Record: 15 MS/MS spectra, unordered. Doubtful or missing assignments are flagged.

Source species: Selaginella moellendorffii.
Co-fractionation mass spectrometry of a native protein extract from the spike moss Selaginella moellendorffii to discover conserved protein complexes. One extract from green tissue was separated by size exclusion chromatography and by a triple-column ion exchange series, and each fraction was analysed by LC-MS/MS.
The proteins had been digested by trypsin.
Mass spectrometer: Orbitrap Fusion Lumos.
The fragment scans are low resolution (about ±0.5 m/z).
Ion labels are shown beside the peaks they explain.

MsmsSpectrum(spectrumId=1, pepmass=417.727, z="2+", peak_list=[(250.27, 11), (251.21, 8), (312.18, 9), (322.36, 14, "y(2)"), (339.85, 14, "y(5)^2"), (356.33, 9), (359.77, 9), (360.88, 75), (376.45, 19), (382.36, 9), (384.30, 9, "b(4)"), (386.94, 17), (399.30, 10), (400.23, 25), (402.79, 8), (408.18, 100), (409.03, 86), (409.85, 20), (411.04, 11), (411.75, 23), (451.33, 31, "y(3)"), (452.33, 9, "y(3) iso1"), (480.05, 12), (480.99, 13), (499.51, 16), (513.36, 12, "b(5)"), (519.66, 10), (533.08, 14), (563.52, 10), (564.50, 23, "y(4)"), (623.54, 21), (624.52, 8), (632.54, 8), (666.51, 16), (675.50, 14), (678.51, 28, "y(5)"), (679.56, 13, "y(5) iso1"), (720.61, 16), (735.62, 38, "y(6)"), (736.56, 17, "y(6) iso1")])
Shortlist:
1. VGNLEFR (prob. 0.99)
Elemental formula: C37H59N11O11
Measured neutral mass: 833.439 Da

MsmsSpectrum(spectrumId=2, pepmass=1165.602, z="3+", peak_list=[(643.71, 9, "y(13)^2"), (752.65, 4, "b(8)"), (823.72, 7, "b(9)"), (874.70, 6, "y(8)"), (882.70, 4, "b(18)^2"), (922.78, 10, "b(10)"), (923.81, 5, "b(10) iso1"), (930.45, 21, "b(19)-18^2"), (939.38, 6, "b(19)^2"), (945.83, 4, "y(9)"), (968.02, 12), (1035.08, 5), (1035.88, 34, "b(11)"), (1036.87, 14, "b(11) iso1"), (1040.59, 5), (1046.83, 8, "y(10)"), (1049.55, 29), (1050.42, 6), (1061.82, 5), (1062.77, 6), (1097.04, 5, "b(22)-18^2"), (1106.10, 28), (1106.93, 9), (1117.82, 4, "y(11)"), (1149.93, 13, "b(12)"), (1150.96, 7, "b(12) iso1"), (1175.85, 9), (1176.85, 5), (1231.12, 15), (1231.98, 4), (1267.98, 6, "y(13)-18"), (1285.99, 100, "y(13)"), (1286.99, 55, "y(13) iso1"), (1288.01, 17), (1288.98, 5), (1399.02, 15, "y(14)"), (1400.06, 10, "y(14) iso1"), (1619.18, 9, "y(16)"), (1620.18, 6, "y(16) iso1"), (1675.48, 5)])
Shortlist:
1. APDLGGQIAVINPATEDTIGYIPAATADDVDLAVK (prob. 0.90)
Elemental formula: C154H248N38O54
Protein match: Aldehyde dehydrogenase domain-containing protein (SELMODRAFT_174224, D8RTU8)
Taxon: Selaginella moellendorffii
Measured neutral mass: 3493.784 Da

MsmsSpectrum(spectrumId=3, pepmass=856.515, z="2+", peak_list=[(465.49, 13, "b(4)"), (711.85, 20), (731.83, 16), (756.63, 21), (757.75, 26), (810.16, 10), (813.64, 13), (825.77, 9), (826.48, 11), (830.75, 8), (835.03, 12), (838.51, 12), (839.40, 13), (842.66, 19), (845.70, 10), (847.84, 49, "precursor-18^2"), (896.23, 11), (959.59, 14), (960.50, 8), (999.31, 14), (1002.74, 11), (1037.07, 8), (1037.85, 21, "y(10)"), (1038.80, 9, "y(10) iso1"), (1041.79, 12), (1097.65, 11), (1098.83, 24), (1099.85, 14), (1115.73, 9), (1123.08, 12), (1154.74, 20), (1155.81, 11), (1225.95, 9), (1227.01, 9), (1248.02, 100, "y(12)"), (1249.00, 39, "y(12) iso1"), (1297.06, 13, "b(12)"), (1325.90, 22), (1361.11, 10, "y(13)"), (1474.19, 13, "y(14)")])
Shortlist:
1. HTLLPLPNVVVIPGSR (prob. 0.90)
Elemental formula: C79H134N22O20
Measured neutral mass: 1711.015 Da

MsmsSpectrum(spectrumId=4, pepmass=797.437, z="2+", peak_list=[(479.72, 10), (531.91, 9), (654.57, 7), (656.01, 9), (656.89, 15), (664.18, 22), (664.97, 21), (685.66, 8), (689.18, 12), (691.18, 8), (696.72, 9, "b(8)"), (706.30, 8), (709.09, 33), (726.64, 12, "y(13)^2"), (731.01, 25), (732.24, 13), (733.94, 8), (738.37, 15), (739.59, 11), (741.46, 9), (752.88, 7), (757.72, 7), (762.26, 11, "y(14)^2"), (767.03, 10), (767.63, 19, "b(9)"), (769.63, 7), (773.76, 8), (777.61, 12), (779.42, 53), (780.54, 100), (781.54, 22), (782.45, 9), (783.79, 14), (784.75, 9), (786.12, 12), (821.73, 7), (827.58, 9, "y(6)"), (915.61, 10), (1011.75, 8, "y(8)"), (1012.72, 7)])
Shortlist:
1. AAVAQAALAFQLYEK (prob. 0.90)
Elemental formula: C74H116N18O21
Measured neutral mass: 1592.859 Da

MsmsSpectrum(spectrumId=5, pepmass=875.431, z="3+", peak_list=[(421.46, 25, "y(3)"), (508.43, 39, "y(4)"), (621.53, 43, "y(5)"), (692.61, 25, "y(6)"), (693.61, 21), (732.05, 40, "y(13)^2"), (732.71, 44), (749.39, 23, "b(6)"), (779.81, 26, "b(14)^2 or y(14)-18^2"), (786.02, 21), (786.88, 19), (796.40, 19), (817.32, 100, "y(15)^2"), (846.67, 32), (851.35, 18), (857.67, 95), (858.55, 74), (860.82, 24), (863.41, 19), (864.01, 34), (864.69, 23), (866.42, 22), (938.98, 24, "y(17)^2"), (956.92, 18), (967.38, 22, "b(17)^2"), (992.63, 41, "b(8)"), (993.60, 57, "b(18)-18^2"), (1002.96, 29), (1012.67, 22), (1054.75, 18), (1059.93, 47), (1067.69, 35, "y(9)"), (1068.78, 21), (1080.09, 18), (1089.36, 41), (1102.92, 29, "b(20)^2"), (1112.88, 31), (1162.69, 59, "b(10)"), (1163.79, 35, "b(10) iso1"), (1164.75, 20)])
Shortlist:
1. DEEDIM[+15.9949]GWGLPNAIDFIALSFVR (prob. 0.90)
Elemental formula: C119H178N28O37S
Measured neutral mass: 2623.271 Da

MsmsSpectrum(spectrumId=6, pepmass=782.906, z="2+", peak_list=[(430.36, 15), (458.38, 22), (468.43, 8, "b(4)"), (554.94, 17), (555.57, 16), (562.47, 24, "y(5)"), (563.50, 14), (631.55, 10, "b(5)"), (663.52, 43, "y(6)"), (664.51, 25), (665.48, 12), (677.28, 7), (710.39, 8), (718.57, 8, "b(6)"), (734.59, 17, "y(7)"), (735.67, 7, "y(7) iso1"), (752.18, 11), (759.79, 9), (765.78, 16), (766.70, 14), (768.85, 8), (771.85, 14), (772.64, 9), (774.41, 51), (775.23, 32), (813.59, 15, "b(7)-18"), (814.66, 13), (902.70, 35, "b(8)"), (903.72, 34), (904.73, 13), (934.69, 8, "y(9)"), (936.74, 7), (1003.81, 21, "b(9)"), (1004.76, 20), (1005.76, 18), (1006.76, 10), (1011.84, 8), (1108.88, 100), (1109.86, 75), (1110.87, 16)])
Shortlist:
1. [+42.0106]-AIQLYSLATPNGM[+15.9949]K (prob. 0.90)
Elemental formula: C69H113N17O22S
Measured neutral mass: 1563.797 Da

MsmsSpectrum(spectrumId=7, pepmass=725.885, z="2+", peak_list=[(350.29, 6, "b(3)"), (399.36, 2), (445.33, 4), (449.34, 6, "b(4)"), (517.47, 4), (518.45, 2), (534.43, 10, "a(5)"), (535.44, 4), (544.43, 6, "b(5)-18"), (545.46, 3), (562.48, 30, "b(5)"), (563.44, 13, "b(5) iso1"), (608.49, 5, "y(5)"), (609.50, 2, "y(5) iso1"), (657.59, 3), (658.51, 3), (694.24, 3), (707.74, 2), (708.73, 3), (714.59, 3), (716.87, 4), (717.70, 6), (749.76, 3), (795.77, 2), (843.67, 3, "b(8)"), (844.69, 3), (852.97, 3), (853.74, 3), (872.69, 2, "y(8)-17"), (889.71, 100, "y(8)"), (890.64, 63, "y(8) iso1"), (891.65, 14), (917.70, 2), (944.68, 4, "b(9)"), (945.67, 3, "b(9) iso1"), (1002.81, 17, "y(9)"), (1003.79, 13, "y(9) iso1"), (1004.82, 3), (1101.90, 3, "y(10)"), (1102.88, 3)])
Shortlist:
1. YGEVLPALTNM[+15.9949]VK (prob. 0.90)
Elemental formula: C65H107N15O20S
Measured neutral mass: 1449.755 Da

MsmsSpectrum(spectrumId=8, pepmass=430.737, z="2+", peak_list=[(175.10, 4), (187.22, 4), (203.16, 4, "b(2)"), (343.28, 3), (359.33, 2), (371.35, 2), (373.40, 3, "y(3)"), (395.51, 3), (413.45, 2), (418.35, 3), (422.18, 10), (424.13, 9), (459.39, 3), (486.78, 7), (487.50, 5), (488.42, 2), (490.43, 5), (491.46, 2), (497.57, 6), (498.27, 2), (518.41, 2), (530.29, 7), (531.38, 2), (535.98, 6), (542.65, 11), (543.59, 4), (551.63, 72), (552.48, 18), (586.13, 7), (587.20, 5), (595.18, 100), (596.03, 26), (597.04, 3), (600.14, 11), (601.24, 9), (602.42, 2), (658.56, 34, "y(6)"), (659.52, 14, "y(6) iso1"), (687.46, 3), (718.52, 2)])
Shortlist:
1. AMGDLVVR (prob. 0.90)
Elemental formula: C36H65N11O11S
Measured neutral mass: 859.459 Da

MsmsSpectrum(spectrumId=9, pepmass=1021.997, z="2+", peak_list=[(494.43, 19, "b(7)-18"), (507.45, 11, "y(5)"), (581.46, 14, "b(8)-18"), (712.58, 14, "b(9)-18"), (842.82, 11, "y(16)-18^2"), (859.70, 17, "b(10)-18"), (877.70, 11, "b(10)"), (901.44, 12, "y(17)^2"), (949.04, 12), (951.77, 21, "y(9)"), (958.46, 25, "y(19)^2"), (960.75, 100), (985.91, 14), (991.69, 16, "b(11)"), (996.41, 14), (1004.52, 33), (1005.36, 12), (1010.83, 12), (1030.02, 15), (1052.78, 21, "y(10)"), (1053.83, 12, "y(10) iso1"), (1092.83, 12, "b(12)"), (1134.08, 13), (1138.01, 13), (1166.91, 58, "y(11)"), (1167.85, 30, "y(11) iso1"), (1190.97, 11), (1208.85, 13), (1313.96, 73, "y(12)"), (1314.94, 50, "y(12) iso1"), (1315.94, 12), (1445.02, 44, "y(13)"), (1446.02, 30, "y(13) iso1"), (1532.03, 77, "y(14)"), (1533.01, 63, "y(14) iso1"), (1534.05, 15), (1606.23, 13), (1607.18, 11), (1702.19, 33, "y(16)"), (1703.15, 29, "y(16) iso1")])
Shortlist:
1. GAGGVGLSMFNTDESIAAFAK (prob. 0.99)
Elemental formula: C89H139N23O30S
Measured neutral mass: 2041.979 Da

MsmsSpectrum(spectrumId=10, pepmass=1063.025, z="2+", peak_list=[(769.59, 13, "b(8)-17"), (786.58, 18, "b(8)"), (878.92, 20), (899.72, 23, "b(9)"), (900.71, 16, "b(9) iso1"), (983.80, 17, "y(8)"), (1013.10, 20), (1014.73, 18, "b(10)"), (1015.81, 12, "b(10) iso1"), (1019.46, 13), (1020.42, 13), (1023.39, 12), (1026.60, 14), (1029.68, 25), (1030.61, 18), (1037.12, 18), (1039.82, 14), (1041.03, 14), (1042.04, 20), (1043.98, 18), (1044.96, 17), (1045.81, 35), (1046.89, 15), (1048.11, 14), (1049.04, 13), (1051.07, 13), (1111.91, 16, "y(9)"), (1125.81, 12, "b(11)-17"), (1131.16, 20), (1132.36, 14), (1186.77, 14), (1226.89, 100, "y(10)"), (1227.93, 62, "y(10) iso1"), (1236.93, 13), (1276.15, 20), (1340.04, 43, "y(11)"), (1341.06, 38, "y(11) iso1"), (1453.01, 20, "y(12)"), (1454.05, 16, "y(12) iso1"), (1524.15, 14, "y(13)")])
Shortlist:
1. SGVNEDALIDQNEYVALFK (prob. 0.90)
Elemental formula: C94H145N23O33
Protein match: EF-hand domain-containing protein (SELMODRAFT_271381, D8S7Z2)
Taxon: Selaginella moellendorffii
Measured neutral mass: 2124.035 Da

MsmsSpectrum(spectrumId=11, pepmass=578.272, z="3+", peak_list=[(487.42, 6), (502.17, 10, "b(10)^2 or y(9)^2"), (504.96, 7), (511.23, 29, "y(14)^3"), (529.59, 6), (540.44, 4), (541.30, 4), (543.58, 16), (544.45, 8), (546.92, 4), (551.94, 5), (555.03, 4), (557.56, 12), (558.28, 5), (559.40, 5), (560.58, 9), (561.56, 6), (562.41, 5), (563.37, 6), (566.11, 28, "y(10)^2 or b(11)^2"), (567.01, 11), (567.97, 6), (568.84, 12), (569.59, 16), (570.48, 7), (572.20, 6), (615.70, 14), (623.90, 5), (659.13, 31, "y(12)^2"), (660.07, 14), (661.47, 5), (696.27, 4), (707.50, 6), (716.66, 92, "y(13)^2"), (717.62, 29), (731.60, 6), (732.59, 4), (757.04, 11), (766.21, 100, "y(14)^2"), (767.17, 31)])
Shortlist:
1. SDVDSVQGQSKDPNEK (prob. 0.90)
Elemental formula: C69H113N21O31
Protein match: Uncharacterized protein (SELMODRAFT_445928, D8SMD2)
Taxon: Selaginella moellendorffii
Measured neutral mass: 1731.794 Da

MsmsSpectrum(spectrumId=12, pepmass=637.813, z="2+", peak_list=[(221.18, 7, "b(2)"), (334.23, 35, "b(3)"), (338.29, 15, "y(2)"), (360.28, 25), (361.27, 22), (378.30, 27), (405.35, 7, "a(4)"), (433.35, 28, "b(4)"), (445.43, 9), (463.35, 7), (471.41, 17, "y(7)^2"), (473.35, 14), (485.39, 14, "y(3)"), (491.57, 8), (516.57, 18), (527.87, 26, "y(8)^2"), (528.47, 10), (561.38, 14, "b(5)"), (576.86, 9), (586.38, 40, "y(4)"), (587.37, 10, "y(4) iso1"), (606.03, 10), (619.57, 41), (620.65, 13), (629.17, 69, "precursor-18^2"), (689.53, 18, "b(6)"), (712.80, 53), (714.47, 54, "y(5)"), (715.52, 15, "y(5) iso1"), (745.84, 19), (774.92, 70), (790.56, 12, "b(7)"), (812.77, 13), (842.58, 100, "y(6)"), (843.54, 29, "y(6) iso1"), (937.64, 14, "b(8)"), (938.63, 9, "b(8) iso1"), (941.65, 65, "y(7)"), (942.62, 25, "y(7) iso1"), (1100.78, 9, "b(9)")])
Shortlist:
1. GYIVQQTM[+15.9949]YR (prob. 0.99)
Elemental formula: C56H87N15O17S
Measured neutral mass: 1273.611 Da

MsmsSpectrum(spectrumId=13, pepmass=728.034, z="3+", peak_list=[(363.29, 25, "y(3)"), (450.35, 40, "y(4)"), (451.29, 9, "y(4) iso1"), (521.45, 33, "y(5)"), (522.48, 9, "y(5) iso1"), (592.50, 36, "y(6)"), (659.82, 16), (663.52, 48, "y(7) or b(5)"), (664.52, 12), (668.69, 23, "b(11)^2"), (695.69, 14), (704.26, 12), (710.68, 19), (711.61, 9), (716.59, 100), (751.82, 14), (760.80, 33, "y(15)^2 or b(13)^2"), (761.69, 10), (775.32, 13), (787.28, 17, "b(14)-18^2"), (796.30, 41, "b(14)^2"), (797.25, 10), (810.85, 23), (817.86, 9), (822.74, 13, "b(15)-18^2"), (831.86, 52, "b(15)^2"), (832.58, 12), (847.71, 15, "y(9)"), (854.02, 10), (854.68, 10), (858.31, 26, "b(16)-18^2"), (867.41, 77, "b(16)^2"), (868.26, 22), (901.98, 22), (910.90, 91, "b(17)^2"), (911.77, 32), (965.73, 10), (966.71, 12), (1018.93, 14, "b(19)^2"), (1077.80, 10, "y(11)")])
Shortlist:
1. YRDEVSELITELAAAASSEK (prob. 0.99)
Elemental formula: C93H152N24O36
Measured neutral mass: 2181.080 Da

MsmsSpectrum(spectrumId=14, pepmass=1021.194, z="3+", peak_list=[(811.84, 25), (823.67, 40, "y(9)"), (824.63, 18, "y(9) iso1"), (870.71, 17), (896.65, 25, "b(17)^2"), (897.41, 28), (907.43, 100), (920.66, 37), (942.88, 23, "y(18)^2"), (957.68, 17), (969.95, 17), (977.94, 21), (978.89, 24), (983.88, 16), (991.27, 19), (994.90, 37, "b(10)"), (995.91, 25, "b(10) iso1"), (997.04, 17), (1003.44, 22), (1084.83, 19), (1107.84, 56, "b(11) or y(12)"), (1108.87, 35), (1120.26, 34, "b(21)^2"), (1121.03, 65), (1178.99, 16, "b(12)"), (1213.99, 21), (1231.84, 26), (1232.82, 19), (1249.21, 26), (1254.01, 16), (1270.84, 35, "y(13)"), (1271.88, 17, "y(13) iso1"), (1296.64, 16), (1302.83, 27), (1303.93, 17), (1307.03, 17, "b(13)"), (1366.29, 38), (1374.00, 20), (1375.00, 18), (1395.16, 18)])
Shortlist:
1. LFAPQGGPIILAQIENEYGNIDAAYGAAGK (prob. 0.60)
Measured neutral mass: 3060.560 Da

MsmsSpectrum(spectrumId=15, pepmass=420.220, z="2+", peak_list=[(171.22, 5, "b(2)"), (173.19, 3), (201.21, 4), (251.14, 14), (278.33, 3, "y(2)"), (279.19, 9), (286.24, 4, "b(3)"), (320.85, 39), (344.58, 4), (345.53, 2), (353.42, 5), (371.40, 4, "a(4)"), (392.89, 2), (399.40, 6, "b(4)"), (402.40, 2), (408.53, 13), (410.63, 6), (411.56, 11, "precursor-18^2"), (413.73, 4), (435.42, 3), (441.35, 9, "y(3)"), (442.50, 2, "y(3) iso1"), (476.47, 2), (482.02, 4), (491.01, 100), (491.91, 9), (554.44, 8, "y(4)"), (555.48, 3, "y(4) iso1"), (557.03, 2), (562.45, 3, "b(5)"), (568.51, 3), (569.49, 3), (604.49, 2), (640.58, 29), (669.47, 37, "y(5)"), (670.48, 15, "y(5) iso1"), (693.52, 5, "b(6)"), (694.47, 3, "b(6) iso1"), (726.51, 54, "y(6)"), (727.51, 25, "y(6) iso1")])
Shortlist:
1. LGDIYMK (prob. 0.99)
Elemental formula: C38H62N8O11S
Measured neutral mass: 838.425 Da